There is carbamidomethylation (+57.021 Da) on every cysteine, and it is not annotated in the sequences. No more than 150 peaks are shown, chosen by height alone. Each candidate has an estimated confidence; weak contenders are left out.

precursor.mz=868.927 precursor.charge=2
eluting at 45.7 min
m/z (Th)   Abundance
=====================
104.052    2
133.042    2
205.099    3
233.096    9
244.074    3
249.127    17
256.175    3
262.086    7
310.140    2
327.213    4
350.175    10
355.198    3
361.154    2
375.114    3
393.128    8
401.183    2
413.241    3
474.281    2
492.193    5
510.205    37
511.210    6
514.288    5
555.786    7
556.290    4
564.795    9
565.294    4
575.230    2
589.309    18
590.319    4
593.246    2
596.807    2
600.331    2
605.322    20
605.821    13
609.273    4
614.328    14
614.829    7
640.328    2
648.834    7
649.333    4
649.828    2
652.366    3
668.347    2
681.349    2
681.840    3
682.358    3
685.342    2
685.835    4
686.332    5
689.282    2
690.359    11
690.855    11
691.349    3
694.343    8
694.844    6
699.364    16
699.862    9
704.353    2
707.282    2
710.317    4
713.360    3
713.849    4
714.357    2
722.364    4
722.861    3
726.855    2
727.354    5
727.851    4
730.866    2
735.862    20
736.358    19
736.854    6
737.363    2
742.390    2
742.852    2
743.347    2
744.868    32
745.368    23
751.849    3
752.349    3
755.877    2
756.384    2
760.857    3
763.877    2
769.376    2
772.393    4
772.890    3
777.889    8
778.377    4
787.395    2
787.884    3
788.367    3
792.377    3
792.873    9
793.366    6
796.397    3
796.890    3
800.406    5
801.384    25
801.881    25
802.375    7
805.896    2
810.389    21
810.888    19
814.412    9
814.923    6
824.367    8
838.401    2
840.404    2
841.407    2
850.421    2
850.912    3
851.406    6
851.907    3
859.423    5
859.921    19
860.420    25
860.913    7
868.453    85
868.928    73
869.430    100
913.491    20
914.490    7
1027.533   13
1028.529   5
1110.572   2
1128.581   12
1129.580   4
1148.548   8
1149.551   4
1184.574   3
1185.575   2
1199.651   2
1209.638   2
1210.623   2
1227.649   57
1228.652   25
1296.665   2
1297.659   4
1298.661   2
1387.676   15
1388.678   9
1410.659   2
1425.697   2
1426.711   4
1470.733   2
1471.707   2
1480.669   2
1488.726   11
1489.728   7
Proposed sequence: AVRFDPNLNTVCTMV
Conf.: near certain, 99%
Molecular formula: C74H121N21O23S2
Calculated monoisotopic mass: 1735.8386 Da
Precursor neutral mass: 1735.839 Da
Residues whose order the peaks leave open: A1-R3, P6-N7
Assignments:
104.052 immonium M
133.042 immonium C(cam)
205.099 TM-CO internal
233.096 TM internal
244.074 CT-H2O internal
249.127 y2
256.175 VR internal
262.086 CT internal
327.213 b3
350.175 y3
361.154 TVC internal
375.114 CTM-H2O internal
393.128 CTM internal
474.281 b4
492.193 y4-H2O
510.205 y4
511.210 y4 iso1
555.786 b10-H2O++
556.290 b10-H2O++ iso1
564.795 b10++
565.294 b10++ iso1
589.309 b5
605.322 b11-H2O++
605.821 b11-H2O++ iso1
609.273 y5
614.328 b11++
614.829 b11++ iso1
668.347 b6-H2O
685.342 b12-H2O++
685.835 b12-NH3++
686.332 b12-NH3++ iso1
694.343 b12++
694.844 b12++ iso1
710.317 y6
735.862 b13-H2O++
736.358 b13-H2O++ iso1
736.854 b13-H2O++ iso2
744.868 b13++
745.368 b13++ iso1
800.406 b7
801.384 b14-H2O++
801.881 b14-H2O++ iso1
802.375 b14-H2O++ iso2
810.389 b14++
810.888 b14++ iso1
824.367 y7
859.921 prec-H2O++
860.420 prec-NH3++
868.928 prec++
869.430 prec++ iso1
913.491 b8
914.490 b8 iso1
1027.533 b9
1028.529 b9 iso1
1110.572 b10-H2O
1128.581 b10
1129.580 b10 iso1
1148.548 y10
1149.551 y10 iso1
1199.651 a11
1209.638 b11-H2O
1210.623 b11-NH3
1227.649 b11
1228.652 b11 iso1
1387.676 b12
1388.678 b12 iso1
1471.707 b13-NH3
1488.726 b13
1489.728 b13 iso1

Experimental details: Fragmentation mode: HCD. Source: synthetic peptides.